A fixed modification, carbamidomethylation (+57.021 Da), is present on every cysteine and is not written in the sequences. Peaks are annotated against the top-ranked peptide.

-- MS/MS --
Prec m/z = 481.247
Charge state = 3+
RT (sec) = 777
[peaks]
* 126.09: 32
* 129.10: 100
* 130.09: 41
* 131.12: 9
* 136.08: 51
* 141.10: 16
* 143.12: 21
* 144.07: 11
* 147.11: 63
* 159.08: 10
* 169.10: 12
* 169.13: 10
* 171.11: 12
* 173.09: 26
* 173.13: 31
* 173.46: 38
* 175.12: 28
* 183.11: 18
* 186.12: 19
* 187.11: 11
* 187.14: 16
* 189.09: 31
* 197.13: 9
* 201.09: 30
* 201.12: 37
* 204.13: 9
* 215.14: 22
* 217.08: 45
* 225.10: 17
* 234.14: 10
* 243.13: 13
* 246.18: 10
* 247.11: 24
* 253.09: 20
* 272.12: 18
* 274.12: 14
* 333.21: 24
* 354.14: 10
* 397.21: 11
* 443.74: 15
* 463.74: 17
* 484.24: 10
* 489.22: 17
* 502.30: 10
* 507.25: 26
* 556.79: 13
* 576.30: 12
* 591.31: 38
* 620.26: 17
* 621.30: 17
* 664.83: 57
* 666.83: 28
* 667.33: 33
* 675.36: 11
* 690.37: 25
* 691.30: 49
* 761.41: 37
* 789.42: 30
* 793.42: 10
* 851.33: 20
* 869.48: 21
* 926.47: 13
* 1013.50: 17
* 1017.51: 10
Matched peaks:
129.10,y_1-H2O
130.09,y_1-NH3
147.11,y_1
173.13,a_2
183.11,b_2-H2O
201.12,b_2
246.18,y_2
333.21,y_3
463.74,y_8++
507.25,y_9++
556.79,y_10++
576.30,y_5
621.30,y_11++
664.83,y_12++
675.36,y_6
789.42,y_7
926.47,y_8
1013.50,y_9
Candidates, best first:
- ISEVSHNVQDSVK (confidence 0.99)
Modified residues: none; Formula: C60H100N18O23; Calculated mass: 1440.7209 Da; Share of listed intensity explained: 36%; Bonds covered: 11 of 12; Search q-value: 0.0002

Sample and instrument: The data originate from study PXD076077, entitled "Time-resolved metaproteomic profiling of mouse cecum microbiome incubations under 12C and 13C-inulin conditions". The digesting enzyme was trypsin. MS2 spectra: HCD, acquired on Orbitrap Fusion.